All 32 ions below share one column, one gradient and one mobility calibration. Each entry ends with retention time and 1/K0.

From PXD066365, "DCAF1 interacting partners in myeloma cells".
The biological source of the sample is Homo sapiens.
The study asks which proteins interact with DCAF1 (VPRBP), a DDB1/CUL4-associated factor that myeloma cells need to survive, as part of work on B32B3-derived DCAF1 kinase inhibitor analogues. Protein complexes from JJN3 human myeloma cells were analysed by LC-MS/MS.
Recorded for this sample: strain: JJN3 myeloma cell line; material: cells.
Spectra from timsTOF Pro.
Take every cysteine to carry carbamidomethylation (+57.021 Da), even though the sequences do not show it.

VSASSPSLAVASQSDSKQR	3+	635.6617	42.8	0.932
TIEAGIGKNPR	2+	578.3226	33.8	0.887
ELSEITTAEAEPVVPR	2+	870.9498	76.1	1.050
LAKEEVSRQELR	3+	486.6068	33.3	0.782
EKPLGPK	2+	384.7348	59.6	0.742
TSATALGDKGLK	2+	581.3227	34.9	0.919
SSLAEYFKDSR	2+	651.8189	59.4	0.954
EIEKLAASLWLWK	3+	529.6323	101.3	0.838
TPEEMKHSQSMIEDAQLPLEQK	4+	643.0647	71.2	0.858
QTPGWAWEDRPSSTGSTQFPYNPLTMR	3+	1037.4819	97.2	1.008
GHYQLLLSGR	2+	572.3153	51.4	0.876
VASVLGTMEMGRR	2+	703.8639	59.9	1.003
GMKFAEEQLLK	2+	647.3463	64.2	0.940
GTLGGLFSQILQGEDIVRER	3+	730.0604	107.2	0.955
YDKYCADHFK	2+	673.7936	47.4	0.922
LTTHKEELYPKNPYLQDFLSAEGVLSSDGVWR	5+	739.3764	105.7	1.008
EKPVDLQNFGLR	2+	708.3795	69.7	0.960
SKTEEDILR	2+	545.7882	35.7	0.849
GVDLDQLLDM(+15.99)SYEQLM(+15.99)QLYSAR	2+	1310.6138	117.1	1.334
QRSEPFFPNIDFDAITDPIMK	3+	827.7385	107.9	0.940
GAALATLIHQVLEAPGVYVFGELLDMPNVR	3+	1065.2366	118.9	1.276
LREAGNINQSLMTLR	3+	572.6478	67.0	0.798
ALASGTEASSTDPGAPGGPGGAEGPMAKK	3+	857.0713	50.5	0.951
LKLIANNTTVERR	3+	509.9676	40.8	0.793
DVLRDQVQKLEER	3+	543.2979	65.0	0.797
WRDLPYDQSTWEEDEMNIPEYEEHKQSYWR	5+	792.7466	92.1	0.936
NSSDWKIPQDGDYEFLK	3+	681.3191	87.7	0.861
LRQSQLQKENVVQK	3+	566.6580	33.1	0.826
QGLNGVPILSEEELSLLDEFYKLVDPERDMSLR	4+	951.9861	118.8	1.079
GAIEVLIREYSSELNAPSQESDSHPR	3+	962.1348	97.0	1.029
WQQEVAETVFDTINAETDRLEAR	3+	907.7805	107.8	1.110
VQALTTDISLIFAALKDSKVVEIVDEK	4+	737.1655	114.9	0.954